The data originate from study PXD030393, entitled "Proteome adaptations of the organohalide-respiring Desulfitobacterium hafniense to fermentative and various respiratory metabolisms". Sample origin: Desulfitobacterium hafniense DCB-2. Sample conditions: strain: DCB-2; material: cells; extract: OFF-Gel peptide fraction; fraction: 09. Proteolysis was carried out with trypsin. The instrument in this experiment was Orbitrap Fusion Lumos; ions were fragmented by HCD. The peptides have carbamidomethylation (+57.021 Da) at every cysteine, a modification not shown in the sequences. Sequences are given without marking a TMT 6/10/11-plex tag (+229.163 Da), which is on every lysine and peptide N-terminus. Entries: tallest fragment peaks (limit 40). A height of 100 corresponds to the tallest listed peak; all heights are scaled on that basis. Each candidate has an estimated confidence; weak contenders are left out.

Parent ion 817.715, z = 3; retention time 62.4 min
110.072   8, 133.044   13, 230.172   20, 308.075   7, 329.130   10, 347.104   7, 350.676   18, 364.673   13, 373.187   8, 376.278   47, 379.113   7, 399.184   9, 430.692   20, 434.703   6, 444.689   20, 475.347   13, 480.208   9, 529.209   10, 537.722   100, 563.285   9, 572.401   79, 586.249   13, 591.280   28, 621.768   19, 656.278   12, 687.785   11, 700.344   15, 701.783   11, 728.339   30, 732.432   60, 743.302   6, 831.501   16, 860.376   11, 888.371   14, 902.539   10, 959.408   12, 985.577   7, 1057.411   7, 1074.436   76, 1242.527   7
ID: SCNHCADPACM[+15.9949]AVCPVK (prob. 99%)
PTMs: oxidation on M11; Theoretical neutral mass: 2450.1039 Da; Explained intensity: 89%; Bonds covered: 14 of 16; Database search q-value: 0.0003; Protein match: 4Fe-4S ferredoxin iron-sulfur binding domain protein (Dhaf_3360, B8G2M8); Protein positions: 100-116; Protein's organism: Desulfitobacterium hafniense; Stretches of unproven order: S1-N3
Assignments: imm(H) at 110.072, imm(C(cam)) at 133.044, tag ion at 230.172, int CM[+15.9949] at 308.075, int PAC at 329.130, int CAD at 347.104, b4++ at 364.673, y1 at 376.278, int ACM[+15.9949] at 379.113, b5++ at 444.689, y2 at 475.347, b6++ at 480.208, b7-NH3++ at 529.209, b7++ at 537.722, a3 at 563.285, y3 at 572.401, b8++ at 586.249, b3 at 591.280, b9++ at 621.768, a4 at 700.344, b10++ at 701.783, b4 at 728.339, y4 at 732.432, y5 at 831.501, a5 at 860.376, b5 at 888.371, y6 at 902.539, b6 at 959.408, y7-CH4SO at 985.577, b7-NH3 at 1057.411, b7 at 1074.436, b9 at 1242.527